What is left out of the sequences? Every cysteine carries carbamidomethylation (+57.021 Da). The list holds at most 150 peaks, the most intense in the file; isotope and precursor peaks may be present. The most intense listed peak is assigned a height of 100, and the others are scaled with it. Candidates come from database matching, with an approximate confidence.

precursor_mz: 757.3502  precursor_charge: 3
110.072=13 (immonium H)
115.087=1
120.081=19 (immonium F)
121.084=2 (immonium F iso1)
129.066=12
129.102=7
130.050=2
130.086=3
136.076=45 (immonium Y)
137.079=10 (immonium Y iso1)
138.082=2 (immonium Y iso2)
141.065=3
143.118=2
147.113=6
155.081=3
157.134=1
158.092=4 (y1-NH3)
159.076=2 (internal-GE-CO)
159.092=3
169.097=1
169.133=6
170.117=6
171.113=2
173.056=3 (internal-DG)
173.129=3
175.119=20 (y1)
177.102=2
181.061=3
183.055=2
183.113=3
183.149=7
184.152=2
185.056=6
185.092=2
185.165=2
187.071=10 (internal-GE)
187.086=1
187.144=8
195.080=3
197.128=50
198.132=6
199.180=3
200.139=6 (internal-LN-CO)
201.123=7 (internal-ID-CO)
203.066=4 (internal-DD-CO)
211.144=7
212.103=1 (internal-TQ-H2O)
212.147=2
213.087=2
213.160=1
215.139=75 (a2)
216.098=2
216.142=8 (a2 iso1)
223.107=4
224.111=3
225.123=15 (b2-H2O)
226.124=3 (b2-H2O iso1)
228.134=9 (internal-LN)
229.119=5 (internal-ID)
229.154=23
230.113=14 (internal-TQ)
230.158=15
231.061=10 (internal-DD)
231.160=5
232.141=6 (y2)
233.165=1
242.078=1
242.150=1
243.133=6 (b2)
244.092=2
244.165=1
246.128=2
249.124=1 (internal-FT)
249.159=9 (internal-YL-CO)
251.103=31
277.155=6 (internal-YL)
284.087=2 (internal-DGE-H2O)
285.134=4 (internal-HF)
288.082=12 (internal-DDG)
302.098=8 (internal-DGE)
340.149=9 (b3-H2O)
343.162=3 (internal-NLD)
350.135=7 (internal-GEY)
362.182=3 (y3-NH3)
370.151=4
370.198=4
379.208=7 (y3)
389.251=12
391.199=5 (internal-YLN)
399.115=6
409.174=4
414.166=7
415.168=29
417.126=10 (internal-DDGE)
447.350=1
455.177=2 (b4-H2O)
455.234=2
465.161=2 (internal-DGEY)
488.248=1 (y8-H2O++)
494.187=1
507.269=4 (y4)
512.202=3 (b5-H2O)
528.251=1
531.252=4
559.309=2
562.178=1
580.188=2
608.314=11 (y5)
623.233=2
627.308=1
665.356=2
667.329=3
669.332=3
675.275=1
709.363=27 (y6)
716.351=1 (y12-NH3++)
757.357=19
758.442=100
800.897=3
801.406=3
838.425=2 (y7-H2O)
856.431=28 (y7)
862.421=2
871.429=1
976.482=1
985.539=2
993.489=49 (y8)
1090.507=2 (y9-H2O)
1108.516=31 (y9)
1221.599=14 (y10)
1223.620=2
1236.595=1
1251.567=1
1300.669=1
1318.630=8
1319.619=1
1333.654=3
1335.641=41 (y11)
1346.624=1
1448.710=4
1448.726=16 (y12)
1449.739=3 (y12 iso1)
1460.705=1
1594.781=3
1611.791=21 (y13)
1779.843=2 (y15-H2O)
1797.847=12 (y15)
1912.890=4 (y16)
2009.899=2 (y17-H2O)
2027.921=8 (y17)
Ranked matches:
#1 EIDDGEYLNLDHFTTQFGR (0.99)
Chemical formula: C100H144N26O35
Calculated monoisotopic mass: 2269.0287 Da
Order not shown by the fragments: E1-I2, G5-E6

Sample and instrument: The study's record names Spodoptera frugiperda and Trichoplusia ni. Experimental condition: strain: Sf21; material: cells; extract: tryptic peptides, high pH reversed-phase prefractionated; method: MaxQuant Andromeda peak list, HCD FTMS. The proteins underwent trypsin digestion. Peaks come from MaxQuant's processed lists, in which most multiply charged fragments are given as 1+.